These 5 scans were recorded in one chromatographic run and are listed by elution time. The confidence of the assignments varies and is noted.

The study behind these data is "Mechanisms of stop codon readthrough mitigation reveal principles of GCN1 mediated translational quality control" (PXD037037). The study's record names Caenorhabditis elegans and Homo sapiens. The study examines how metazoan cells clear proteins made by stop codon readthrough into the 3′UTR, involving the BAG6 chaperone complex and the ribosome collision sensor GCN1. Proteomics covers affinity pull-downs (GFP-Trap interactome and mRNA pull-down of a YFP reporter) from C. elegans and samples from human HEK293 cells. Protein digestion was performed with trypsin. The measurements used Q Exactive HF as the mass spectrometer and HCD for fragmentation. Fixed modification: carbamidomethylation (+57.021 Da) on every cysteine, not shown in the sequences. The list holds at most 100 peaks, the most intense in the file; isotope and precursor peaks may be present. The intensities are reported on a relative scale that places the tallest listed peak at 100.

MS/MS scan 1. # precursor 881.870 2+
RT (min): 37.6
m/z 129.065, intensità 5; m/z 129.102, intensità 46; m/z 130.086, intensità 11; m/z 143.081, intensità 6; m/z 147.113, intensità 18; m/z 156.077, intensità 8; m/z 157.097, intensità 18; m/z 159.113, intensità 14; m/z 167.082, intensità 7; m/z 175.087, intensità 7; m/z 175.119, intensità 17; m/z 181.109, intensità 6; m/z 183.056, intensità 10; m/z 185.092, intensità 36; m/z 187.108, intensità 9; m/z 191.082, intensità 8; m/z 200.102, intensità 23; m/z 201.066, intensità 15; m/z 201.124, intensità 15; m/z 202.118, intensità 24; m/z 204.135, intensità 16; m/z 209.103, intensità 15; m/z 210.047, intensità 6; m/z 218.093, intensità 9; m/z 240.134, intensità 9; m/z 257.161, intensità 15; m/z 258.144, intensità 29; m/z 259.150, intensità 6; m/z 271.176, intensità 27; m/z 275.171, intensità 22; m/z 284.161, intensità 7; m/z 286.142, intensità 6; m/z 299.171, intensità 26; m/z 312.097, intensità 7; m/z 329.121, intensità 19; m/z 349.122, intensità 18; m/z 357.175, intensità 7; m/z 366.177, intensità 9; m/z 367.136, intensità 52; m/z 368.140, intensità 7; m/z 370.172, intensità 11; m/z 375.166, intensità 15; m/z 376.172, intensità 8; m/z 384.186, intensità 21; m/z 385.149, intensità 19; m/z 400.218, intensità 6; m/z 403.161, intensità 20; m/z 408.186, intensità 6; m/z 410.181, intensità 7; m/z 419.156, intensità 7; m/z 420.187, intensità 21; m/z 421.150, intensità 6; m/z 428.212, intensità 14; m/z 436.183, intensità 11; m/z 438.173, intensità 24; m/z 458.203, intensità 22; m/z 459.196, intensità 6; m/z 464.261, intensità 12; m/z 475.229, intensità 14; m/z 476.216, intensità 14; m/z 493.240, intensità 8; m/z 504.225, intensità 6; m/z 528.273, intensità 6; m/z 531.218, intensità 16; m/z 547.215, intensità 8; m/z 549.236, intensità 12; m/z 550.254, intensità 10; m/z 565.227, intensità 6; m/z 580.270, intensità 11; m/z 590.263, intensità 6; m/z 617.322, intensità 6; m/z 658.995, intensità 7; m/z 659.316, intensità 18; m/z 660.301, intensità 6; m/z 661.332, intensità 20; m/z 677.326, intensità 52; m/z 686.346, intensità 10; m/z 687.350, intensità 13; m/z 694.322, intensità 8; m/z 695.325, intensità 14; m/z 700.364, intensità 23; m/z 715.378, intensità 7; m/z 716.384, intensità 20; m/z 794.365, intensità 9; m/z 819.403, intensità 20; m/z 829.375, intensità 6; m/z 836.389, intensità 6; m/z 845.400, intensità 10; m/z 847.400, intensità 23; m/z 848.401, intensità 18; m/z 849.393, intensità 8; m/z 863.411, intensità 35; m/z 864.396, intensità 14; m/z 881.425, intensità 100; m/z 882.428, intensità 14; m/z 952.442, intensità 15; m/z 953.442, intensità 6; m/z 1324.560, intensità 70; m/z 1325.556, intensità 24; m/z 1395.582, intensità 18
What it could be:
1. NDHAPCDGTSQDAFAR via the M+1 peak | 0.90
Elemental formula: C70H104N24O28S
Monoisotopic mass: 1760.7173 Da
Taxon: Caenorhabditis elegans
Precursor neutral mass: 1761.725 Da (M+1 peak)
Ion assignments:
  175.119 y(1)
  349.122 b(3)-H2O
  367.136 b(3)
  368.140 b(3) isotope
  410.181 a(4)
  421.150 b(4)-NH3
  438.173 b(4)
  464.261 y(4)
  794.365 y(7)
  952.442 y(9)
  953.442 y(9) isotope
  1324.560 y(12)
  1325.556 y(12) isotope
  1395.582 y(13)

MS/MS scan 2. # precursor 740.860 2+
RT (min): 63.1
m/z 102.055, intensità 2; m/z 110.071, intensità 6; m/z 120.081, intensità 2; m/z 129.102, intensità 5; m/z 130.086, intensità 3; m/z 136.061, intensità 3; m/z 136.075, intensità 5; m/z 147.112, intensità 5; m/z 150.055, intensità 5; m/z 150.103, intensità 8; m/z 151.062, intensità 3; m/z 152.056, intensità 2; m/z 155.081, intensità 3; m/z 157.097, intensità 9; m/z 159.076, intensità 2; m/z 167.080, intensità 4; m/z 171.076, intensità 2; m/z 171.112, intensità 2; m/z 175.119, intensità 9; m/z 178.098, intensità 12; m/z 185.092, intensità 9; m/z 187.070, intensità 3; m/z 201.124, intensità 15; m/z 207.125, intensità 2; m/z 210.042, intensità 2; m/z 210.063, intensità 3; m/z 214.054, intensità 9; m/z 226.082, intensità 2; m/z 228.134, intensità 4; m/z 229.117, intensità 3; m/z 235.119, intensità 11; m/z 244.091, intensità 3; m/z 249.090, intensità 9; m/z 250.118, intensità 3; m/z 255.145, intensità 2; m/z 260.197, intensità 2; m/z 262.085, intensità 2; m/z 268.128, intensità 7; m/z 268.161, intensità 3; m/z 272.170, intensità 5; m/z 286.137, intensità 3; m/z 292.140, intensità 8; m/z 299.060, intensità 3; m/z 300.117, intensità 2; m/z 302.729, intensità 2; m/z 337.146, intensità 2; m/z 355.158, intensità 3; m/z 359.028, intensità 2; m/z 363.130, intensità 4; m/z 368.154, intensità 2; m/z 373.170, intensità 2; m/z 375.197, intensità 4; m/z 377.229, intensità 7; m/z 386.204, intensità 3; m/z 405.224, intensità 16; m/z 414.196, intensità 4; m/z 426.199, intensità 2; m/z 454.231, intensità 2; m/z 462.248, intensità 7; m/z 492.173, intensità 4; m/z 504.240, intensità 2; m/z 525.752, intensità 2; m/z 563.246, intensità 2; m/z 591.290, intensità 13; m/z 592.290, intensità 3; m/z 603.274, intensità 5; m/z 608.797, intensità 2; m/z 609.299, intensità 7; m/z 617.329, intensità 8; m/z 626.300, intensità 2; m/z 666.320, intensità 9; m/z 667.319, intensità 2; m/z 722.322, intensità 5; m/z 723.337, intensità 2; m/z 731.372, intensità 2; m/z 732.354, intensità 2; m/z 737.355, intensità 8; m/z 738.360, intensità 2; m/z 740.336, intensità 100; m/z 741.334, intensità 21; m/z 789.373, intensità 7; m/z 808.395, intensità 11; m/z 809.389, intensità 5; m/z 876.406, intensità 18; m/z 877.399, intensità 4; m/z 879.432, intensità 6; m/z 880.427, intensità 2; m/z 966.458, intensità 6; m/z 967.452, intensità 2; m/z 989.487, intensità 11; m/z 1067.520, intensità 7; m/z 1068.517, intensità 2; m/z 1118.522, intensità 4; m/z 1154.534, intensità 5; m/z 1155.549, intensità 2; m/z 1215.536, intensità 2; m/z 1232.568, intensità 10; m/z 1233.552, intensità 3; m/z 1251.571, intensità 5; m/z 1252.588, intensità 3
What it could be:
1. DIPSTSAAAGSSYPR via the M+1 peak | 0.99
Elemental formula: C62H98N18O24
Monoisotopic mass: 1478.7001 Da
Taxon: Caenorhabditis elegans
Precursor neutral mass: 1479.705 Da (M+1 peak)
Ion assignments:
  136.075 immonium Y
  175.119 y(1)
  201.124 a(2)
  229.117 b(2)
  255.145 y(2)-NH3
  268.128 internal PST-H2O
  272.170 y(2)
  286.137 internal PST
  373.170 internal PSTS
  525.752 y(11)-NH3++
  591.290 y(5)-H2O
  592.290 y(5)-H2O isotope
  609.299 y(5)
  626.300 y(13)++
  666.320 y(6)
  667.319 y(6) isotope
  737.355 y(7)
  738.360 y(7) isotope
  808.395 y(8)
  879.432 y(9)
  966.458 y(10)
  1067.520 y(11)
  1068.517 y(11) isotope
  1154.534 y(12)

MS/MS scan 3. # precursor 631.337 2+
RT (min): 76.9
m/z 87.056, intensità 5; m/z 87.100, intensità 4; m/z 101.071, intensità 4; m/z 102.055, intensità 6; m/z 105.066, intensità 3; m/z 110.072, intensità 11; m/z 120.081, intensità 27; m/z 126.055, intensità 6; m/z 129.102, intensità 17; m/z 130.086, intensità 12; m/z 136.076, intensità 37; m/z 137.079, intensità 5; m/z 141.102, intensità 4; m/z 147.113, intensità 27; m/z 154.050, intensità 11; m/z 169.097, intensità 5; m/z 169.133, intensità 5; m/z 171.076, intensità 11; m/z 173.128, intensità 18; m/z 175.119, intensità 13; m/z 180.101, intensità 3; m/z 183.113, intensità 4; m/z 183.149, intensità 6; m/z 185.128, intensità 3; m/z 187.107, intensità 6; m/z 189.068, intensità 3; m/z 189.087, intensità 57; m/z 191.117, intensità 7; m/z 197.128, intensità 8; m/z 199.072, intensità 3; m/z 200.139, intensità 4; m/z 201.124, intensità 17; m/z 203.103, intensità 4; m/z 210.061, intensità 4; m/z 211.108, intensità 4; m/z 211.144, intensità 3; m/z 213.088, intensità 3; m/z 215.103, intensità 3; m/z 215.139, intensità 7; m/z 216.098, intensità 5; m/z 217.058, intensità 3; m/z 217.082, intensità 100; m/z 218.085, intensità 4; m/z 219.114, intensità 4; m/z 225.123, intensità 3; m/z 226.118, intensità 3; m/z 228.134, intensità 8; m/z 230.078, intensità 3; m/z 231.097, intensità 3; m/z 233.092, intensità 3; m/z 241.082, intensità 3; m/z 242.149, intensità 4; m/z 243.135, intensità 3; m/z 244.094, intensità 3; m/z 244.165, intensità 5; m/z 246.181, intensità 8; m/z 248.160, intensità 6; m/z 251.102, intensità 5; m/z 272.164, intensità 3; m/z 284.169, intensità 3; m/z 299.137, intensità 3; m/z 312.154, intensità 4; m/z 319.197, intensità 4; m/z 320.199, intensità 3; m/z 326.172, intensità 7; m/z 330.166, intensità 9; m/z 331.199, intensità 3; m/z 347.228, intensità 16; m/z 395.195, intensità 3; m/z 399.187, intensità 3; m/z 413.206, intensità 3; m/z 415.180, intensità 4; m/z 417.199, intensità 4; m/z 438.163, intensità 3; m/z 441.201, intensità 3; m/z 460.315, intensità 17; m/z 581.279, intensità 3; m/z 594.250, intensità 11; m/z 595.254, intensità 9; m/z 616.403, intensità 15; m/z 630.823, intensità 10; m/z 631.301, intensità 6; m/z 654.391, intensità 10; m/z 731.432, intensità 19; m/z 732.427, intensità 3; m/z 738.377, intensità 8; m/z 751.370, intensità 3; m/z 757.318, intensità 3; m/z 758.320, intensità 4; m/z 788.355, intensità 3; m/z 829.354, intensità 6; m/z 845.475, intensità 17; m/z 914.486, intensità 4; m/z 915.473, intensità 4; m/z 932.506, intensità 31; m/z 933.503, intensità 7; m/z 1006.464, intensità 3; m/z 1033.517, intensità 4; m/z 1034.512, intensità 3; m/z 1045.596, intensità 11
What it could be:
1. SELSNN(deam)GVLTVK | 0.99
Elemental formula: C53H92N14O21
Monoisotopic mass: 1260.6561 Da
Taxon: Caenorhabditis elegans
Precursor neutral mass: 1260.659 Da
Ion assignments:
  87.056 immonium N
  102.055 immonium E
  129.102 y(1)-H2O
  130.086 y(1)-NH3
  147.113 y(1)
  173.128 internal LS-CO
  183.113 internal LS-H2O
  189.087 a(2)
  197.128 internal LT-H2O
  199.072 b(2)-H2O
  201.124 internal LS
  215.139 internal LT
  217.082 b(2)
  218.085 b(2) isotope
  225.123 internal EL-H2O
  230.078 internal NN(deam)
  243.135 internal EL
  246.181 y(2)
  312.154 b(3)-H2O
  330.166 b(3)
  347.228 y(3)
  399.187 b(4)-H2O
  417.199 b(4)
  460.315 y(4)
  616.403 y(6)
  731.432 y(7)
  845.475 y(8)
  915.473 y(9)-NH3
  932.506 y(9)
  933.503 y(9) isotope
  1045.596 y(10)

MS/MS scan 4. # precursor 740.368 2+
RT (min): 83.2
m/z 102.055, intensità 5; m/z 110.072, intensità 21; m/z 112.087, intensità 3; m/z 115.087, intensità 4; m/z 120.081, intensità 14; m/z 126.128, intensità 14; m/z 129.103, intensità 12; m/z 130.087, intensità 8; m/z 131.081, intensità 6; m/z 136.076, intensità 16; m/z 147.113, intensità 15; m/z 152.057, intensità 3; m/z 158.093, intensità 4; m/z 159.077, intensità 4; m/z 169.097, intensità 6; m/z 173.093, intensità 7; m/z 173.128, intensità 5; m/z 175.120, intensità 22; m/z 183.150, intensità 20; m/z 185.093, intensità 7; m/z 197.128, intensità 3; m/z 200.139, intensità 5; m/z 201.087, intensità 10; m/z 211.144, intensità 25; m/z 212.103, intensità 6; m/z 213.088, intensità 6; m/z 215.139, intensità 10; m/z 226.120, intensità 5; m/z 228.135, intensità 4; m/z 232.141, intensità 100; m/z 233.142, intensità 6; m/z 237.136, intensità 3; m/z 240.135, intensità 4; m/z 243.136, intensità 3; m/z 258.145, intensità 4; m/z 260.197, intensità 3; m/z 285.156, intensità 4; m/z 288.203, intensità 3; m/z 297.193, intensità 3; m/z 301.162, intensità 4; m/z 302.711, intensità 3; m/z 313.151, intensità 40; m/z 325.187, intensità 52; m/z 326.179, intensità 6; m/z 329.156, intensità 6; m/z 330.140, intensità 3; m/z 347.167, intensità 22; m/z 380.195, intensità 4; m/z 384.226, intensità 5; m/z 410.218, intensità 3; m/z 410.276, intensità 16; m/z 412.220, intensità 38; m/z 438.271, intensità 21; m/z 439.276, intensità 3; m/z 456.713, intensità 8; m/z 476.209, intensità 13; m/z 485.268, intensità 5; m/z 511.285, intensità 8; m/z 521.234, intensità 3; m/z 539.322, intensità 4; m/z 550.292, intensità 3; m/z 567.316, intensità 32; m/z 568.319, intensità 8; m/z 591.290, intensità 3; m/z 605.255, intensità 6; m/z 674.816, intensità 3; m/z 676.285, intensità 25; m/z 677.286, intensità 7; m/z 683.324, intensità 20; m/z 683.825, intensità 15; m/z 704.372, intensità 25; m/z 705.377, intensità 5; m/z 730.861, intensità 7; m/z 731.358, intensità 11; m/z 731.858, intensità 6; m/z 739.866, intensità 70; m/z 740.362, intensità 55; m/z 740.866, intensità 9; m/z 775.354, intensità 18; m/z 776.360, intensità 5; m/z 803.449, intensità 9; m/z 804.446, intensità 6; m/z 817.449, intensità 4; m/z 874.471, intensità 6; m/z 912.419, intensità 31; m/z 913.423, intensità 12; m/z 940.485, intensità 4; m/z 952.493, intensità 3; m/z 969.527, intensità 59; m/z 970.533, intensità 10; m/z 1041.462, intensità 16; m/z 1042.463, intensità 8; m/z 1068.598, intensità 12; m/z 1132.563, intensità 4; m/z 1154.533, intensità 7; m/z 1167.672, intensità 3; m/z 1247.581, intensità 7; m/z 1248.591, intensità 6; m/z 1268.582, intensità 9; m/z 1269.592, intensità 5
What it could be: no peptide assigned
Precursor neutral mass: 1478.721 Da

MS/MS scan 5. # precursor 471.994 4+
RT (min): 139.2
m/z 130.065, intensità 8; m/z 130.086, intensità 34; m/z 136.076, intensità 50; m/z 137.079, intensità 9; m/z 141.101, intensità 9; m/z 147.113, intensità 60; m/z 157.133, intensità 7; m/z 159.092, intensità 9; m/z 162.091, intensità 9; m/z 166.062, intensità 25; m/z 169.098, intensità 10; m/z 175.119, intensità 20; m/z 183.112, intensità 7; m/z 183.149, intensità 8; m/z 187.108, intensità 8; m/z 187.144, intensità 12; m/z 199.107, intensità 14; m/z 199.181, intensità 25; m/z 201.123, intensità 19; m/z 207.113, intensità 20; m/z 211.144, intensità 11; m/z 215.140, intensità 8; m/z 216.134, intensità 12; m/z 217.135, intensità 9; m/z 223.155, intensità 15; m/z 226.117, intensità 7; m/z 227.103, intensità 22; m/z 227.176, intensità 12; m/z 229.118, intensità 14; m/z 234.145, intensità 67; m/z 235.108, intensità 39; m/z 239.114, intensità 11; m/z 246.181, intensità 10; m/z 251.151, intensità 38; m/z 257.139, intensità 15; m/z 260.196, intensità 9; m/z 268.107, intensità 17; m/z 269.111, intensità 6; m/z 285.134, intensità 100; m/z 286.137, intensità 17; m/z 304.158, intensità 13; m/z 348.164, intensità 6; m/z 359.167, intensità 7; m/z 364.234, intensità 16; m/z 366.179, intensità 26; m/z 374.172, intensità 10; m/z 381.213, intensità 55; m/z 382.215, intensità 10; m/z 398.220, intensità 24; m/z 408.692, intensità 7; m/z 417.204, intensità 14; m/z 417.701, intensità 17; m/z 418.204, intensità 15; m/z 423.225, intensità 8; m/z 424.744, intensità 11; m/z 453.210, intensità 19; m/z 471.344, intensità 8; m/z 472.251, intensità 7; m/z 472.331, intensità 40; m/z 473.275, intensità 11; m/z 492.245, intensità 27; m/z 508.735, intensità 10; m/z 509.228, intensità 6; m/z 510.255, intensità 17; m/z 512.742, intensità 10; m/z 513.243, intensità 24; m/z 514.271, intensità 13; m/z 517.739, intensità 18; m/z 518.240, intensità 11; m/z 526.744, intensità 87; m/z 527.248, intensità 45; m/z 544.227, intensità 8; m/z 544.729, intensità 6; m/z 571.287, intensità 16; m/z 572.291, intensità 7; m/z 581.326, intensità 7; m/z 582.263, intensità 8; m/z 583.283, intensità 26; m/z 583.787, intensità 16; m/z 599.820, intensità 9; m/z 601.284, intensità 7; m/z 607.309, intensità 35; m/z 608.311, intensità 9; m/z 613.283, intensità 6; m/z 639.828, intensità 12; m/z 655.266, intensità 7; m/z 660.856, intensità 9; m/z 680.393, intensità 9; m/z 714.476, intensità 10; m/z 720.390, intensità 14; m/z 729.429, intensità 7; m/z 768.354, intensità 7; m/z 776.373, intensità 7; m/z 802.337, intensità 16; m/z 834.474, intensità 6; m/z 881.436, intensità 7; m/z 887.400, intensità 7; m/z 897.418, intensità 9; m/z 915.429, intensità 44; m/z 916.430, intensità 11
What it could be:
1. FHIDSSDLHILPEFSK | 0.99
Elemental formula: C87H129N21O26
Monoisotopic mass: 1883.9418 Da
Taxon: Caenorhabditis elegans
Precursor neutral mass: 1883.947 Da
Ion assignments:
  130.086 y(1)-NH3
  147.113 y(1)
  183.149 internal LP-CO
  199.107 internal PE-CO
  199.181 internal IL-CO
  201.123 internal ID-CO
  207.113 internal FS-CO
  211.144 internal LP
  216.134 y(2)-H2O
  223.155 internal HI-CO
  227.103 internal PE
  227.176 internal IL
  229.118 internal ID
  234.145 y(2)
  235.108 internal FS
  251.151 internal HI
  257.139 a(2)
  285.134 b(2)
  286.137 b(2) isotope
  304.158 y(5)++
  364.234 internal LHI
  366.179 internal HID
  374.172 internal PEF
  381.213 y(3)
  382.215 y(3) isotope
  398.220 b(3)
  453.210 internal HIDS
  492.245 y(4)-H2O
  510.255 y(4)
  513.243 b(4)
  517.739 b(9)-H2O++
  518.240 b(9)-H2O++ isotope
  526.744 b(9)++
  527.248 b(9)++ isotope
  582.263 b(5)-H2O
  583.283 b(10)++
  583.787 b(10)++ isotope
  599.820 y(10)++
  607.309 y(5)
  608.311 y(5) isotope
  639.828 b(11)++
  720.390 y(6)
  802.337 b(7)
  897.418 b(8)-H2O
  915.429 b(8)
  916.430 b(8) isotope